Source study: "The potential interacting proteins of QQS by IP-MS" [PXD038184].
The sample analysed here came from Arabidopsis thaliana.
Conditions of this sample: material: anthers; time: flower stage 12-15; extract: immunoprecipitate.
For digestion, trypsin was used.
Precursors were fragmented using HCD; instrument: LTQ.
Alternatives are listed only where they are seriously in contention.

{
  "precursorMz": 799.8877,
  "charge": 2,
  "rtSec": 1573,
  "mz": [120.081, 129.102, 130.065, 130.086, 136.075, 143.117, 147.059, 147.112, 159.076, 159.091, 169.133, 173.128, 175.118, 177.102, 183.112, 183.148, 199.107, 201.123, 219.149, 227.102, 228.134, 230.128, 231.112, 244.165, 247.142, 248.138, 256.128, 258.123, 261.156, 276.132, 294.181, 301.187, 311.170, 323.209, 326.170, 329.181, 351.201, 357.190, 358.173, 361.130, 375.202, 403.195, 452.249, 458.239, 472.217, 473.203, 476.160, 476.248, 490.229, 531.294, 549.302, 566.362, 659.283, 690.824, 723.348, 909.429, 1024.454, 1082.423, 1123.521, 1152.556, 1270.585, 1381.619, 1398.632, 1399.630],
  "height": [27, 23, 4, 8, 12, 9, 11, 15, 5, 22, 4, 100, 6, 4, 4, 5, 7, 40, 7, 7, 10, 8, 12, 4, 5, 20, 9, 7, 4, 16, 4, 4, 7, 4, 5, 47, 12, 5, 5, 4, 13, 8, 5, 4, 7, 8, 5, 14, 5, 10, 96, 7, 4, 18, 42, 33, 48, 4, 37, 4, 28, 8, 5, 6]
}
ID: TVQFVDWC[+71.0371]PTGFK
Chance of being right: 0.90
Alternatives: nothing close
Mods: propionamide on C8
Error: +0.6 ppm
Share of listed intensity explained: 83%
Bonds covered: 11 of 12
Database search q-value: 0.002
Measured neutral mass: 1597.761 Da
Order not shown by the fragments: T1-V2
Peaks accounted for: 120.081 imm. F | 129.102 y1-H2O+ | 130.086 y1-NH3+ | 147.112 y1+ | 159.076 internal TG | 159.091 imm. W | 173.128 a2+ | 183.112 b2-H2O+ | 199.107 internal PT | 201.123 b2+ | 219.149 internal FV-CO | 228.134 internal VQ | 247.142 internal FV | 248.138 internal QF-CO | 256.128 internal PTG | 276.132 internal QF | 294.181 y2+ | 301.187 a3+ | 311.170 b3-H2O+ | 329.181 b3+ | 351.201 y3+ | 361.130 internal WC[+71.0371] | 375.202 internal VQF | 403.195 internal PTGF | 452.249 y4+ | 458.239 b4-H2O+ | 476.160 internal DWC[+71.0371] | 476.248 b4+ | 490.229 internal QFVD | 531.294 y5-H2O+ | 549.302 y5+ | 690.824 y11-H2O++ | 723.348 y6+ | 909.429 y7+ | 1024.454 y8+ | 1123.521 y9+ | 1270.585 y10+ | 1381.619 y11-NH3+